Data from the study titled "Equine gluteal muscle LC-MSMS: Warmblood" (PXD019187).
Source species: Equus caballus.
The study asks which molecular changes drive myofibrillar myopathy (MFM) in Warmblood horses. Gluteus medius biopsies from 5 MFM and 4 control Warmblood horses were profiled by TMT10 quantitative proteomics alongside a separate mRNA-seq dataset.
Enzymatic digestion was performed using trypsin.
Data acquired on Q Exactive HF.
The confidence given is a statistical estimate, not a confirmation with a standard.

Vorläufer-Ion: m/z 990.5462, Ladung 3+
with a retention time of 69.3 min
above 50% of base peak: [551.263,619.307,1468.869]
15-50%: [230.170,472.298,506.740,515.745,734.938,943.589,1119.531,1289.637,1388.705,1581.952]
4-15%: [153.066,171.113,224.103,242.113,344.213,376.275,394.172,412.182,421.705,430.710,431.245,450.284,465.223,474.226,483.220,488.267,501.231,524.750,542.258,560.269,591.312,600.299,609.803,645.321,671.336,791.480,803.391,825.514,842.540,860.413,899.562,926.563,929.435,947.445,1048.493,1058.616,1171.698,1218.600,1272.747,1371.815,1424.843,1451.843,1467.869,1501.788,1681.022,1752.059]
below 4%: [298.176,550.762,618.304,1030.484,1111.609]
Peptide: (+229.16)-NSGMPSGSTAVAVLPVTLDTPVNRK(+229.16)
P(correct): 0.99
Chemical formula: C123[13C]8H223N33[15N]2O40S; Calculated monoisotopic mass: 2968.6421 Da; Mass error: -8.5 ppm; Matched intensity: 72%; Bond coverage: 20 of 24; Organism: Equus caballus; Order not shown by the fragments: P5-S6, P21-R24
Ions assigned: 376.275 (y1) | 842.540 (y5) | 943.589 (y6) | 472.298 (y6^2) | 1058.616 (y7) | 1171.698 (y8) | 1272.747 (y9) | 1371.815 (y10) | 1468.869 (y11) | 734.938 (y11^2) | 1581.952 (y12) | 791.480 (y12^2) | 1681.022 (y13) | 1752.059 (y14) | 344.213 (b1) | 431.245 (b2) | 488.267 (b3) | 619.307 (b4) | 803.391 (b6) | 860.413 (b7) | 947.445 (b8) | 1048.493 (b9) | 1119.531 (b10) | 1218.600 (b11) | 1289.637 (b12) | 1388.705 (b13) | 1501.788 (b14) | 825.514 (y5-NH3) | 926.563 (y6-NH3) | 1451.843 (y11-NH3) | 929.435 (b8-H2O) | 1030.484 (b9-H2O) | 591.312 (a4) | 171.113 (AV internal) | 224.103 (PSG-H2O internal) | 242.113 (PSG internal) | 298.176 (PVT internal) | 501.231 (PSGSTA internal) | 230.170 (tag ion)